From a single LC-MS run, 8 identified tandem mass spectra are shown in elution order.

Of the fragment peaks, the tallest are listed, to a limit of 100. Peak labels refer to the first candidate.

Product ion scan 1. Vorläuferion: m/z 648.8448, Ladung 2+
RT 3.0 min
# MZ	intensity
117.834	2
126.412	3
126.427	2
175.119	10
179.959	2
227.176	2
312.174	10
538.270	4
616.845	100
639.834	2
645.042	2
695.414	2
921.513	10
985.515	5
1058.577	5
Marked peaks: y1+ at 175.12, y4+ at 538.27, b2+ at 227.18, b8+ at 985.52, b8-CH4SO+ at 921.51, b9-CH4SO+ at 1058.58, parent-CH4SO++ at 616.85, parent-H2O++ at 639.83
Likeliest peptide: LLQTM[Oxidation]RPEHR - 90%
Intensity explained: 86%; Bond coverage: 4 of 9; Protein: NGG1 protein (SMACR_00331, A0A8S9A4C9)

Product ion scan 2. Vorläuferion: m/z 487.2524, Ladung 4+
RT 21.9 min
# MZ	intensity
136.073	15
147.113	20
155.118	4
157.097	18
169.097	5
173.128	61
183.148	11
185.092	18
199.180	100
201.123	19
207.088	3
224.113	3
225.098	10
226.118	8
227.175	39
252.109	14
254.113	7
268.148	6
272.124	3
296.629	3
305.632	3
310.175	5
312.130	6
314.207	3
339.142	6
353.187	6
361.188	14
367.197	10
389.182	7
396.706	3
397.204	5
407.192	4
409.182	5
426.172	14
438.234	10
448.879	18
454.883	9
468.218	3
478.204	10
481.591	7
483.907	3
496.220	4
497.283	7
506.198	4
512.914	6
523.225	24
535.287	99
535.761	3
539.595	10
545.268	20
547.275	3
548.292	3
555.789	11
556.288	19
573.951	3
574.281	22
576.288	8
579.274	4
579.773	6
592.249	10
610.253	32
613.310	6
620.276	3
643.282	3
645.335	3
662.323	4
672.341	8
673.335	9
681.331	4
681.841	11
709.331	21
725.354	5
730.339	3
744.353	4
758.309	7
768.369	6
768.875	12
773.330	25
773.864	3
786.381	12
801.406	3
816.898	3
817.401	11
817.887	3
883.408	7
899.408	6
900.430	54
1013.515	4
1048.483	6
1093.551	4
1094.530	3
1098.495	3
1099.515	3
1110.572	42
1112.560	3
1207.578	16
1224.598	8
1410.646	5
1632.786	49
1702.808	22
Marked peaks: y1+ at 147.11, y2+ at 310.18, y3+ at 367.20, y4+ at 438.23, y5+ at 535.29, y5++ at 268.15, y6+ at 672.34, y7+ at 786.38, y8+ at 900.43, y9+ at 1013.52, y10+ at 1110.57, y10++ at 555.79, y11+ at 1224.60, y12++ at 681.33, y14++ at 768.37, y15+ at 1632.79, y15++ at 816.90, y16+++ at 573.95, b2+ at 227.18, b3+ at 314.21, y8-NH3+ at 883.41, y10-NH3+ at 1093.55, y10-NH3++ at 547.28, y11-NH3+ at 1207.58, y16-NH3+ at 1702.81, a2+ at 199.18, SP-CO internal at 157.10, PA internal at 169.10, LS-CO internal at 173.13, SP internal at 185.09, LS internal at 201.12, SH-H2O internal at 207.09, HN-CO internal at 224.11, SH internal at 225.10, PAG internal at 226.12, HN internal at 252.11, SPS-H2O internal at 254.11, SPS internal at 272.12, SSH internal at 312.13, SHN internal at 339.14, PAGY internal at 389.18, PSSH internal at 409.18, SSHN internal at 426.17, PSSHN internal at 523.23, PINNH internal at 576.29, PSSHNP internal at 620.28, imm(Y) at 136.07
Likeliest peptide: ILSPSSHNPINNHPAGYK - 99%
Intensity explained: 66%; Bond coverage: 15 of 17; Protein: Amine oxidase (SMACR_08598, A0A8S8ZVK4)

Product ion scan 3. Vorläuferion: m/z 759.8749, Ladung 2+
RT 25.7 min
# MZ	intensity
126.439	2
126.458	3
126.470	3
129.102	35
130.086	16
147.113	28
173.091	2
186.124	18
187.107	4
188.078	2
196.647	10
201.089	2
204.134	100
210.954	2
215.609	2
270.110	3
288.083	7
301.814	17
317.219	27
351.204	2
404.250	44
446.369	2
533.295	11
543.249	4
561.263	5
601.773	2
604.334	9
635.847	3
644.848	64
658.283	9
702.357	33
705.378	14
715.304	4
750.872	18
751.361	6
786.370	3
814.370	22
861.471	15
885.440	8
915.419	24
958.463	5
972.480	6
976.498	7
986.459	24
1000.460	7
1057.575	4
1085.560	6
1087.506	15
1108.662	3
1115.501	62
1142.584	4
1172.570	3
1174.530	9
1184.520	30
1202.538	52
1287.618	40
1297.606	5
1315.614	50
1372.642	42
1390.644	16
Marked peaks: y1+ at 147.11, y2+ at 204.13, y3+ at 317.22, y4+ at 404.25, y5+ at 533.30, y6+ at 604.33, y7+ at 705.38, y9+ at 861.47, y10+ at 976.50, y13++ at 644.85, y14++ at 702.36, b3+ at 288.08, b5+ at 543.25, b6+ at 658.28, b7+ at 715.30, b8+ at 814.37, b9+ at 915.42, b10+ at 986.46, b11+ at 1115.50, b12+ at 1202.54, b12++ at 601.77, b13+ at 1315.61, b14+ at 1372.64, y1-H2O+ at 129.10, y1-NH3+ at 130.09, y2-H2O+ at 186.12, y2-NH3+ at 187.11, y13-H2O++ at 635.85, b12-H2O+ at 1184.52, b13-H2O+ at 1297.61, a8+ at 786.37, a10+ at 958.46, a11+ at 1087.51, a12+ at 1174.53, a13+ at 1287.62, parent-H2O++ at 750.87, parent-NH3++ at 751.36, TA internal at 173.09, AE internal at 201.09
Likeliest peptide: DDGVRDGVTAESLGK - 99%
Intensity explained: 89%; Bond coverage: 13 of 14; Protein: acetyl-CoA C-acyltransferase (SMACR_03432, A0A8S8ZM99)

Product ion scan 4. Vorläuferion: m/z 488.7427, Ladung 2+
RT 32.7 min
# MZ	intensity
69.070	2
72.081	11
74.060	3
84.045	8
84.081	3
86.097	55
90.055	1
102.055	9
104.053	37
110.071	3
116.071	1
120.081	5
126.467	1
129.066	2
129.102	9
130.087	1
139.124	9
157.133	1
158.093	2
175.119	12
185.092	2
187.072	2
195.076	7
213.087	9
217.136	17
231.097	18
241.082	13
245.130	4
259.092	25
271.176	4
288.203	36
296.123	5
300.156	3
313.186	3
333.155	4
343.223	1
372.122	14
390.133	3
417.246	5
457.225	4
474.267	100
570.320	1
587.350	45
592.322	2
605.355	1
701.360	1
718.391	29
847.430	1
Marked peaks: y1+ at 175.12, y2+ at 288.20, y3+ at 417.25, y4+ at 474.27, y5+ at 587.35, y6+ at 718.39, y7+ at 847.43, b2+ at 259.09, b3+ at 390.13, y1-NH3+ at 158.09, y2-NH3+ at 271.18, y5-NH3+ at 570.32, y6-NH3+ at 701.36, b2-H2O+ at 241.08, b3-H2O+ at 372.12, a1+ at 102.06, a2+ at 231.10, GE internal at 187.07, MI-CO internal at 217.14, MI internal at 245.13, IGE internal at 300.16, imm(E-H2O) at 84.05, imm(L/I) at 86.10, imm(M) at 104.05
Likeliest peptide: EEMIGELR - 99%
Intensity explained: 83%; Bond coverage: 7 of 7; Protein: Importin N-terminal domain-containing protein (SMACR_03526, A0A8S9A677)

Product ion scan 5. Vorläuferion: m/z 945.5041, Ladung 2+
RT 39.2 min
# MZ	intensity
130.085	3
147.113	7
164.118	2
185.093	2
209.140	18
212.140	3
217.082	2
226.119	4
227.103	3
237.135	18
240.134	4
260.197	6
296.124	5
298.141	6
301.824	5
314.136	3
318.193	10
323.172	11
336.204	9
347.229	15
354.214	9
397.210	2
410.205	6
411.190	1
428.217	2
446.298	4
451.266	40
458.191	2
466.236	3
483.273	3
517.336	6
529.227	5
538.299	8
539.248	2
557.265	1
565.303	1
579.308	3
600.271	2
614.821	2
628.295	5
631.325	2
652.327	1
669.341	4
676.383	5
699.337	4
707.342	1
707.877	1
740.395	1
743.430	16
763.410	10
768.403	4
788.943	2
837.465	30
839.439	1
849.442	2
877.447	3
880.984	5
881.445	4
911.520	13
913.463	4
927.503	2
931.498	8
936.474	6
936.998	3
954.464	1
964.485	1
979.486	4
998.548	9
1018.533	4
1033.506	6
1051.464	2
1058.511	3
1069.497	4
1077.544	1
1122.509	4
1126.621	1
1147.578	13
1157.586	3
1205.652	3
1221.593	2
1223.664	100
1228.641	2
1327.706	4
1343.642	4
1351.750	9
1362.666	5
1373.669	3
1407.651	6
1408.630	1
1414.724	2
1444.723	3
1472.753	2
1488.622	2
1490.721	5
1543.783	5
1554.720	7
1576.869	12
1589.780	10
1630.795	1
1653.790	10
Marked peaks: y1+ at 147.11, y2+ at 260.20, y3+ at 347.23, y4+ at 446.30, y5+ at 517.34, y7+ at 743.43, y9+ at 911.52, y10+ at 998.55, y11+ at 1126.62, y12+ at 1223.66, y13+ at 1351.75, y13++ at 676.38, y15+ at 1576.87, y15++ at 788.94, y16++ at 837.47, y17++ at 880.98, b2+ at 217.08, b3+ at 314.14, b4+ at 411.19, b5+ at 539.25, b9+ at 979.49, b11+ at 1147.58, b13+ at 1373.67, b15+ at 1543.78, b16+ at 1630.80, y1-NH3+ at 130.09, y12-H2O+ at 1205.65, b3-H2O+ at 296.12, parent-NH3++ at 937.00, SP internal at 185.09, PQ internal at 226.12, PE internal at 227.10, APE internal at 298.14, PPQ internal at 323.17, PQK internal at 354.21, PEAV internal at 397.21, SPPQ internal at 410.21, PPQK internal at 451.27
Likeliest peptide: [Acetyl]-SSPPQKPQSPAPEAVSLK - 99%
Intensity explained: 59%; Bond coverage: 15 of 17; Protein: Uncharacterized protein (SMACR_09998, A0A8S8ZAU1)
Looks chimeric with: HVVFGEVADDQSM[Oxidation]NVVK (2+), giving b2+ at 237.14, b3+ at 336.20, b4+ at 483.27, b6+ at 669.34, b7+ at 768.40, b8+ at 839.44, b9+ at 954.46, b10+ at 1069.50, y10+ at 1122.51, y13+ at 1407.65, y14+ at 1554.72, y15+ at 1653.79

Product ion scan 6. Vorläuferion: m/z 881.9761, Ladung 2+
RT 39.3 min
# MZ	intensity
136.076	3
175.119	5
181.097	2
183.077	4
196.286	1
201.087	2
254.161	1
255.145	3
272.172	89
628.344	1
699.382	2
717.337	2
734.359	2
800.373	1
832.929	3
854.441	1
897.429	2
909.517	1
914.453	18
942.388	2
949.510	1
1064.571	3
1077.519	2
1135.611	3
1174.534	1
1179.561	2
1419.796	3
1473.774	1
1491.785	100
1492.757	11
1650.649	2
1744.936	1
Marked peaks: y1+ at 175.12, y2+ at 272.17, y5+ at 628.34, y7+ at 854.44, y9+ at 1064.57, b6+ at 699.38, b8+ at 909.52, b10+ at 1135.61, b13+ at 1491.79, y2-H2O+ at 254.16, y2-NH3+ at 255.15, y8-H2O+ at 949.51, b13-H2O+ at 1473.77
Likeliest peptide: VSVQERPIPELQDPR - 90%
Intensity explained: 77%; Bond coverage: 5 of 14; Protein: S-(Hydroxymethyl)glutathione dehydrogenase (SMACR_00118, A0A8S8ZQR7)

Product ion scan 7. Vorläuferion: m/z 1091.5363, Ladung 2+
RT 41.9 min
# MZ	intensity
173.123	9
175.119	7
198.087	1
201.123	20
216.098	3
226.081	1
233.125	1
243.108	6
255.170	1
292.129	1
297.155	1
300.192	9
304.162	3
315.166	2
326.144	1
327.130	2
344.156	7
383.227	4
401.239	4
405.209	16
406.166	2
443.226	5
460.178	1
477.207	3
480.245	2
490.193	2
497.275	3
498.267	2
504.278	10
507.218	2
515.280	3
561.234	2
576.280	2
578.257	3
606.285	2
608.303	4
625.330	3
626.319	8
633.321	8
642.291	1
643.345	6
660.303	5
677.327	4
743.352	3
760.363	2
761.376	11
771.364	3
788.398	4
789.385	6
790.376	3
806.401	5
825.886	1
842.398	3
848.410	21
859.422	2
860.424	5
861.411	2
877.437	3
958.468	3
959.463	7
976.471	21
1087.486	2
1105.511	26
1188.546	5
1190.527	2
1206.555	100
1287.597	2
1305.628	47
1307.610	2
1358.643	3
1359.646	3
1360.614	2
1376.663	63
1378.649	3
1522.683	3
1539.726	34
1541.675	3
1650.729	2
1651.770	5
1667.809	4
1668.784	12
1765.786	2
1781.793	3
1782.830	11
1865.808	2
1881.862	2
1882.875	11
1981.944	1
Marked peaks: y1+ at 175.12, y2+ at 304.16, y3+ at 405.21, y4+ at 504.28, y5+ at 633.32, y6+ at 761.38, y7+ at 848.41, y8+ at 976.47, y9+ at 1105.51, y10+ at 1206.56, y11+ at 1305.63, y12+ at 1376.66, y13+ at 1539.73, y16+ at 1882.88, y17+ at 1981.94, b2+ at 201.12, b3+ at 300.19, b4+ at 401.24, b5+ at 515.28, b6+ at 643.35, b7+ at 806.40, b8+ at 877.44, y10-H2O+ at 1188.55, y12-H2O+ at 1358.64, y12-NH3+ at 1359.65, y14-NH3++ at 825.89, b4-H2O+ at 383.23, b5-H2O+ at 497.28, b6-H2O+ at 625.33, b6-NH3+ at 626.32, b7-H2O+ at 788.40, b8-H2O+ at 859.42, TN-H2O internal at 198.09, TN internal at 216.10, NQ internal at 243.11, QY internal at 292.13, VTN-H2O internal at 297.16, VTN internal at 315.17, TNQ-H2O internal at 326.14, TNQ internal at 344.16, VTNQ internal at 443.23, NQYA internal at 477.21, TNQY internal at 507.22
Likeliest peptide: SIVTNQYAVTEQSQEVTER - 99%
Intensity explained: 77%; Bond coverage: 17 of 18; Protein: Endoplasmic reticulum-Golgi intermediate compartment protein (SMACR_05593, A0A8S8ZJM1)

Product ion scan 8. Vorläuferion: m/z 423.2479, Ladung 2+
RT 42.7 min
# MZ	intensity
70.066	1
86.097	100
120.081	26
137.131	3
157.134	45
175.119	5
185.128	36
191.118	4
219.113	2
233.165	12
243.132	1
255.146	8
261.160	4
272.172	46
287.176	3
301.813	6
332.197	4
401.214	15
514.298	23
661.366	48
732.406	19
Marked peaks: y1+ at 175.12, y2+ at 272.17, y3+ at 401.21, y4+ at 514.30, y5+ at 661.37, y6+ at 732.41, b2+ at 185.13, b3+ at 332.20, y2-NH3+ at 255.15, a2+ at 157.13, AF-CO internal at 191.12, AF internal at 219.11, FL-CO internal at 233.17, LE internal at 243.13, FL internal at 261.16, imm(P) at 70.07, imm(L/I) at 86.10, imm(F) at 120.08
Likeliest peptide: IAFLEPR - 99%
Intensity explained: 97%; Bond coverage: 6 of 6; Protein: ubiquitinyl hydrolase 1 (SMACR_12609, A0A8S8ZXM1)

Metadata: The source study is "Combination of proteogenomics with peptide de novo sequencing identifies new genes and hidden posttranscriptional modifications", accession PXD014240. The sample under study is from Sordaria macrospora. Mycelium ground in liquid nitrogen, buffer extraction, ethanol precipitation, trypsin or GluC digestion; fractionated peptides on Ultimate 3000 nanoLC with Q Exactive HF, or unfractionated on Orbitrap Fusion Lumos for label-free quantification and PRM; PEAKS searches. The sample: strain: R19027 (wild type); genotype: wild type; genome: PRJNA391581; material: mycelium; time: 7 days; medium: BMM liquid medium; method: trypsin digestion, pH 8. Peptides were generated by digestion with trypsin.